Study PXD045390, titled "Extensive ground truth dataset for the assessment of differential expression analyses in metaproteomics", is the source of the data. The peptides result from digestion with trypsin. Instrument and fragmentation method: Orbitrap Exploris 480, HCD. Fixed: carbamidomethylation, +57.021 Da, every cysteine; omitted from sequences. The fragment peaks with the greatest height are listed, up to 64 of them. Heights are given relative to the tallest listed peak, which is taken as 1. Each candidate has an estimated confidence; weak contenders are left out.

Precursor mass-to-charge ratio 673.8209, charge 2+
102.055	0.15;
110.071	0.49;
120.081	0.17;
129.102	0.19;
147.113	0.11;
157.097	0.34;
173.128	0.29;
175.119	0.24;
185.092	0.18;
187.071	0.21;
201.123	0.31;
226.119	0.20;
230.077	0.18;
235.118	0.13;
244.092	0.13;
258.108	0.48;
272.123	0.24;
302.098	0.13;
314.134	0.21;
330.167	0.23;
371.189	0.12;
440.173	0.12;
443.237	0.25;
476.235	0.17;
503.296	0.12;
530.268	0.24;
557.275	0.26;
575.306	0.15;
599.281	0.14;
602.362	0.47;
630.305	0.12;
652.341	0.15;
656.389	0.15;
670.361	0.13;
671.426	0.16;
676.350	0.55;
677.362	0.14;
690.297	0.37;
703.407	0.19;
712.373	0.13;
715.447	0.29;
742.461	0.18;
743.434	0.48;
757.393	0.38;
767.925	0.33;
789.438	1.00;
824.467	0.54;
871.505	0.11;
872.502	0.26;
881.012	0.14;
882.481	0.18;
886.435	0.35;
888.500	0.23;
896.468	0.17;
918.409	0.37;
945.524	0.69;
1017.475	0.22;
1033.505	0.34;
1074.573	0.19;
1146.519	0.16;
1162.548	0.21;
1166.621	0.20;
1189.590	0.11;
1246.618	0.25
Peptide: SPEFESLNPNGR (0.99)
Elemental formula: C57H87N17O21; Precursor mass error: +0.7 ppm; Intensity explained: 21%; Backbone bonds with an ion: 9 of 11; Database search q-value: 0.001; Stretches of unproven order: P9-G11
Assigned peaks: imm E = 102.055 | imm F = 120.081 | a2 = 157.097 | y1 = 175.119 | b2 = 185.092 | b3 = 314.134 | y4 = 443.237 | y5 = 557.275 | y11^2 = 630.305 | y6 = 670.361 | y7 = 757.393 | y8 = 886.435 | y9 = 1033.505 | y10 = 1162.548
Looks chimeric with: VGNEGVITVEEAK, 2+, precursor 672.85. Ions: y1 = 147.113 | y4 = 476.235 | y5 = 575.306 | y6 = 676.350 | y7 = 789.438 | y8 = 888.500 | y9 = 945.524 | y10 = 1074.573